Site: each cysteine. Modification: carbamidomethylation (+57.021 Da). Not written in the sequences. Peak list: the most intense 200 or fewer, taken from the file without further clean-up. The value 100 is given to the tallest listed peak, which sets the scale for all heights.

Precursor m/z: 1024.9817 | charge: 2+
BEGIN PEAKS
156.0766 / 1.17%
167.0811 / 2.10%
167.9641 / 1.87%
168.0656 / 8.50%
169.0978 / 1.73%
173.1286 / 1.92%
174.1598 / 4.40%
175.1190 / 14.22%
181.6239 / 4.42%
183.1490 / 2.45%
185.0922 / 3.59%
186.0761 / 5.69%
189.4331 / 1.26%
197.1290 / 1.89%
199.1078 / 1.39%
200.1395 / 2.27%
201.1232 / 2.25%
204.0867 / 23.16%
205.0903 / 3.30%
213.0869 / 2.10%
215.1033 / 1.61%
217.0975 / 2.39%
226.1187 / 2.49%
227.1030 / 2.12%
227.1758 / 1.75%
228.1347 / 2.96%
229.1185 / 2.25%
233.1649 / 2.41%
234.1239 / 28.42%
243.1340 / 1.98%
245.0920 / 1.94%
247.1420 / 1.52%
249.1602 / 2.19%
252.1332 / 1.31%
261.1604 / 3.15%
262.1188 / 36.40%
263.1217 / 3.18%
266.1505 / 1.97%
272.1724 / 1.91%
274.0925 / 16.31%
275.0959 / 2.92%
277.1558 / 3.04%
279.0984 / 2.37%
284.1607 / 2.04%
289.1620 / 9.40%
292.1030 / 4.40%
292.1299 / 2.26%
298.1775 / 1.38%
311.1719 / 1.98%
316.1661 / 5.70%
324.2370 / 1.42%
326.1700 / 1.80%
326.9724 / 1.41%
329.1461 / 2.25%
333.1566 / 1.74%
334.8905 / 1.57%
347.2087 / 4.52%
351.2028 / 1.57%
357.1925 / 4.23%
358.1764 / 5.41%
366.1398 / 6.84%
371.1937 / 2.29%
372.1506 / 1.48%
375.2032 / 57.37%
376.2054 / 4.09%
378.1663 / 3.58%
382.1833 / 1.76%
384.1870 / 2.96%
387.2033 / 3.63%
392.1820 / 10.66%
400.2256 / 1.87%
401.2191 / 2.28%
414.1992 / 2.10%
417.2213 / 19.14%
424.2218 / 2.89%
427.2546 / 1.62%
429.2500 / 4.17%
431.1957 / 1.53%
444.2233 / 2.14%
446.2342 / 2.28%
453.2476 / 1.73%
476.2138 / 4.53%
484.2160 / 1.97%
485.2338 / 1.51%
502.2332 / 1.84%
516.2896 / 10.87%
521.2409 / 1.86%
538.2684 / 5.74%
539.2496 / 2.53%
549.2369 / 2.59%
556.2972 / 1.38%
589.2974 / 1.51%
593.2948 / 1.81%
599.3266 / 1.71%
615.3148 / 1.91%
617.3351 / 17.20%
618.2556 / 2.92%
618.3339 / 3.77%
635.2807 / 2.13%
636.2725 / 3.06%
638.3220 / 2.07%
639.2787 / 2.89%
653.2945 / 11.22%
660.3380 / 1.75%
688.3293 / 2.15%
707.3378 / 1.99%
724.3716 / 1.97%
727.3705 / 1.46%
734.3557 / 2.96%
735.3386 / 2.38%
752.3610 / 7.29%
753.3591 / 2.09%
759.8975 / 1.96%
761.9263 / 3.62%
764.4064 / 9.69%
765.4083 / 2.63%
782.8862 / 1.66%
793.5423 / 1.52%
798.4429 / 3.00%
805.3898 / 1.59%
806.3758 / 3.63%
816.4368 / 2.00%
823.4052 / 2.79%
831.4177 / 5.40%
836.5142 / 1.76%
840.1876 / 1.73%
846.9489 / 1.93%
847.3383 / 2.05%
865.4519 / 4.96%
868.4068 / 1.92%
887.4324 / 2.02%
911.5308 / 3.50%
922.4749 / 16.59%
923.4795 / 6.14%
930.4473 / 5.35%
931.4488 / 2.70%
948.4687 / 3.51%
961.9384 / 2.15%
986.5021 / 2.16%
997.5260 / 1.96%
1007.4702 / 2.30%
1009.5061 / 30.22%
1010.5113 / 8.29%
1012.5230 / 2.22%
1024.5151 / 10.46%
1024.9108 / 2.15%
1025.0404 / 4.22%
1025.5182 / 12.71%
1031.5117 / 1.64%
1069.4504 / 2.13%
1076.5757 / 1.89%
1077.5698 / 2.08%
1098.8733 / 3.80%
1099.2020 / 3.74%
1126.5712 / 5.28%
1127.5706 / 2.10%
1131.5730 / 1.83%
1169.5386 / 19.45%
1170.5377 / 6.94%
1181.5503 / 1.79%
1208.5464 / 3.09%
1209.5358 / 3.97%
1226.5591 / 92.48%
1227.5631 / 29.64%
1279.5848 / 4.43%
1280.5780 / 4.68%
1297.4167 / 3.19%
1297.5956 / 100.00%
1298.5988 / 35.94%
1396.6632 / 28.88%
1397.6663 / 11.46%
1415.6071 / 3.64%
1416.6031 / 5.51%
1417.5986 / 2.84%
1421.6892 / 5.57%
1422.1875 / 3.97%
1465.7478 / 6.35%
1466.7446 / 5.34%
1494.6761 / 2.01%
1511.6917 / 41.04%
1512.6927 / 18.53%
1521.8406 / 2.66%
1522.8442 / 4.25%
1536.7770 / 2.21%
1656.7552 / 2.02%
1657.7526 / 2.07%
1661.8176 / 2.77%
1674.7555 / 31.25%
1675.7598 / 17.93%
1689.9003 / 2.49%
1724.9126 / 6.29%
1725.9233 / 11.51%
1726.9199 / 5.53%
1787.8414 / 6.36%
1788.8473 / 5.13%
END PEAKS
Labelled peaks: 175.1190 y1, 289.1620 y2, 417.2213 y3, 516.2896 y4, 617.3351 y5, 764.4064 y6, 865.4519 y7, 922.4749 y8, 1009.5061 y9, 1169.5386 y10, 1226.5591 y11, 1297.5956 y12, 1396.6632 y13, 1511.6917 y14, 1674.7555 y15, 1787.8414 y16, 262.1188 b2, 375.2032 b3, 538.2684 b4, 653.2945 b5, 752.3610 b6, 823.4052 b7, 599.3266 y5-H2O, 1208.5464 y11-H2O, 1209.5358 y11-NH3, 1279.5848 y12-H2O, 1280.5780 y12-NH3, 1494.6761 y14-NH3, 1656.7552 y15-H2O, 245.0920 b2-NH3, 357.1925 b3-H2O, 358.1764 b3-NH3, 521.2409 b4-NH3, 635.2807 b5-H2O, 636.2725 b5-NH3, 734.3557 b6-H2O, 735.3386 b6-NH3, 805.3898 b7-H2O, 806.3758 b7-NH3, 1415.6071 b13-NH3, 234.1239 a2, 347.2087 a3, 724.3716 a6, 173.1286 internal-TV-CO, 200.1395 internal-VQ-CO, 201.1232 internal-TV, 215.1033 internal-DV, 228.1347 internal-VQ, 233.1649 internal-FL-CO, 249.1602 internal-LY-CO, 261.1604 internal-FL, 277.1558 internal-LY, 279.0984 internal-YD, 378.1663 internal-YDV, 392.1820 internal-LYD, 424.2218 internal-FLY, 539.2496 internal-FLYD, 263.1217 b2 M+1, 376.2054 b3 M+1, 618.3339 y5 M+1, 753.3591 b6 M+1, 765.4083 y6 M+1, 923.4795 y8 M+1, 1010.5113 y9 M+1, 1170.5377 y10 M+1, 1227.5631 y11 M+1, 1298.5988 y12 M+1, 1397.6663 y13 M+1, 1416.6031 b13-NH3 M+1, 1417.5986 b13-NH3 M+2, 1512.6927 y14 M+1, 1657.7526 y15-H2O M+1, 1675.7598 y15 M+1, 1788.8473 y16 M+1
Top candidate: NFLYDVAGCSGTFTVQNR
Chance of being right: 0.99
PTMs: only the fixed ones | Elemental formula: C89H133N25O29S | Calculated monoisotopic mass: 2047.9422 Da | Intensity explained: 69% | Order not fixed by the main ion series: N1-F2

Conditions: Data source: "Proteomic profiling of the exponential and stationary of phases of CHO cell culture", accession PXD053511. The sample is from Cricetulus griseus. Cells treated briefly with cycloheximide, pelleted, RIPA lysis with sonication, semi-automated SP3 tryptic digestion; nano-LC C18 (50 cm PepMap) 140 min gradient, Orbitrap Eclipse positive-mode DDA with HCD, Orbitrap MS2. Conditions of this sample: strain: CHO-K1GS (non-antibody producing); material: cell pellet; medium: CD FortiCHO with 4 mM L-glutamine; treatment: cycloheximide before harvest; dose: 100 µg/ml for 5 min; time: 96 h (exponential phase). Protease used: trypsin. Spectra from Orbitrap Eclipse, fragmentation method HCD.